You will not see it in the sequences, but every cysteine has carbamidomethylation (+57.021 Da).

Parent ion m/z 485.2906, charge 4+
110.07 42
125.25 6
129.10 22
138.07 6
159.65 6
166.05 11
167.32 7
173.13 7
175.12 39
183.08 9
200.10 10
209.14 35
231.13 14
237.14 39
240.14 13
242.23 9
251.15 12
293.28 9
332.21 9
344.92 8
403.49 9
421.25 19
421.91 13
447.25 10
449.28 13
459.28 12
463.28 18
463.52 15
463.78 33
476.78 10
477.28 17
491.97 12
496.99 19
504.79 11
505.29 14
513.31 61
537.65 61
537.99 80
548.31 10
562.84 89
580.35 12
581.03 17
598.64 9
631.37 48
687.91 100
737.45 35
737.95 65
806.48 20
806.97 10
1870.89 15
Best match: AQKHVLHVQLNRPNKR, 99%
Formula: C84H144N32O21
Calculated monoisotopic mass: 1937.1184 Da
Precursor error: +7.7 ppm
Cleavages seen: 9 of 15
Protein match: Delta(3,5)-Delta(2,4)-dienoyl-CoA isomerase, mitochondrial (ECH1, Q13011)
Protein's organism: Homo sapiens
Order not shown by the fragments: A1-Q2, L10-K15
Fragment annotation: 110.07 (immonium H); 175.12 (y1); 183.08 (b2-NH3); 200.10 (b2); 209.14 (int. HV-CO); 237.14 (int. HV); 251.15 (int. LH); 403.49 (y13++++); 421.25 (y10+++); 447.25 (b4-H2O); 449.28 (y7++); 491.97 (y12+++); 504.79 (y8-NH3++); 505.29 (y8-NH3++ isotope); 513.31 (y8++); 537.65 (y13+++); 537.99 (y13+++ isotope); 562.84 (y9++); 580.35 (y14+++); 631.37 (y10++); 687.91 (y11++); 737.45 (y12++)

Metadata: The specimen is from Homo sapiens. Peptides were fragmented with HCD.